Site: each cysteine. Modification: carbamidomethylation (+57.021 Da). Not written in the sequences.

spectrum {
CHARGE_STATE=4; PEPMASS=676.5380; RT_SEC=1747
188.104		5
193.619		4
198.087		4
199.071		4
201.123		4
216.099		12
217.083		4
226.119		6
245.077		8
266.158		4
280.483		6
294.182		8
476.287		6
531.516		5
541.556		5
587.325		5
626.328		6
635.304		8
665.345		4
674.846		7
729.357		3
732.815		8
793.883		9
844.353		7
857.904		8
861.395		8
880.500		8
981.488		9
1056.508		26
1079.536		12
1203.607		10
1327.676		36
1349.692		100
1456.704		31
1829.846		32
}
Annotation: 188.104 = a2 | 198.087 = b2-H2O | 199.071 = b2-NH3 | 216.099 = b2 | 476.287 = y4 | 857.904 = y14 2+ | 880.500 = y7 | 1327.676 = y11 | 1456.704 = y12 | 1829.846 = y15
Rank 1: NTANDGGDEDEEEGENFKEFSNKK, strong, 90%
Monoisotopic mass: 2702.1216 Da; Bond coverage: 7 of 23; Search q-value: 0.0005; From protein: Translation machinery-associated protein 16 (CAALFM_C109330WA, Q5APH1); Species: Candida albicans; Precursor neutral mass: 2702.123 Da; Order not fixed by the main ion series: N1-T2, A3-E9, G14-F17, K18-F20, S21-K24

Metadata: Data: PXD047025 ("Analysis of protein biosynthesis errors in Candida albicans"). The sample comes from Candida albicans. The sample: strain: T0; genotype: wild type; material: cells; medium: YPD; time: exponential phase (OD 1.0-1.5). The peptides result from digestion with trypsin. The instrument was Q Exactive.